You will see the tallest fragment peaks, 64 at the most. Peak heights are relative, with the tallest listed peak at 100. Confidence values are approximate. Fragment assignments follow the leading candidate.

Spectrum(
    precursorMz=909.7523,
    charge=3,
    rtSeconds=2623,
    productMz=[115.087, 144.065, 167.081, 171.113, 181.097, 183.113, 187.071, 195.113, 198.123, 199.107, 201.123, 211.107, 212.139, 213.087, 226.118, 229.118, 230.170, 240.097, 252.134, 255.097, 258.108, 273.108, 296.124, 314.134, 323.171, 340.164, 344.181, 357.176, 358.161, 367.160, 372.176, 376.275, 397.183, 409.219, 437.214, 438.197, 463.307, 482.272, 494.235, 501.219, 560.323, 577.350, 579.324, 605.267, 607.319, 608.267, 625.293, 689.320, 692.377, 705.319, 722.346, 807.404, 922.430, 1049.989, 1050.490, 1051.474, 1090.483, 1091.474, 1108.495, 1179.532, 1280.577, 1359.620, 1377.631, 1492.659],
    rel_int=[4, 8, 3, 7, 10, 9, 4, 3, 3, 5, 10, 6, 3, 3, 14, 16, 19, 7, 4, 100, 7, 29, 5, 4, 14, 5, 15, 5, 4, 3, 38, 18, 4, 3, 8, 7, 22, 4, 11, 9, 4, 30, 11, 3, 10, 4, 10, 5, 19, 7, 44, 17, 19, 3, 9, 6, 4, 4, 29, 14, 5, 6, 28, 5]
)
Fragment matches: 376.275 y1 | 463.307 y2 | 577.350 y3 | 692.377 y4 | 807.404 y5 | 922.430 y6 | 1051.474 y7 | 1108.495 y8 | 1179.532 y9 | 1280.577 y10 | 1377.631 y11 | 689.320 y11(2+) | 1492.659 y12 | 1049.989 y18(2+) | 144.065 b1 | 273.108 b2 | 372.176 b3 | 501.219 b4 | 560.323 y3-NH3 | 1090.483 y8-H2O | 1091.474 y8-NH3 | 1359.620 y11-H2O | 255.097 b2-H2O | 344.181 a3 | 171.113 int GI | 181.097 int PT-H2O | 187.071 int GE | 195.113 int PP | 198.123 int QP-CO | 199.107 int PT | 201.123 int EV-CO | 211.107 int EV-H2O | 213.087 int DP | 226.118 int QP | 229.118 int EV | 240.097 int EQ-H2O | 258.108 int EQ | 296.124 int DPT-H2O | 314.134 int DPT | 323.171 int QPP | 340.164 int PQN | 357.176 int VEQ | 358.161 int EVE | 397.183 int PQNG | 437.214 int PPQN | 494.235 int PPQNG | 607.319 int PPQNGI | 625.293 int PQNGID | 230.170 intact tag
Likeliest peptide: [Acetyl]-TEVEQPPQNGIDPTAGEDDDNSK[TMT6plex], probability 99%
Monoisotopic mass: 2726.2358 Da
Error: -0.3 ppm
Intensity explained: 84%
Bonds covered: 17 of 22
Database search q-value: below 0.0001
Protein: Protein hu-li tai shao (hts, Q02645)
Residues the ladder does not order: P6-I11

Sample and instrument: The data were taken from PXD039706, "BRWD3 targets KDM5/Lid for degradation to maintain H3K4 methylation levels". Material from Drosophila melanogaster was analysed. The sample: material: embryos; time: 18-24 h after egg laying; extract: anti-HA immunoprecipitation; mixed conditions: BRWD3-HA IP and Oregon-R control IP, 3 replicates each. Digestion: trypsin. Instrument: Orbitrap Fusion (fragmentation by HCD).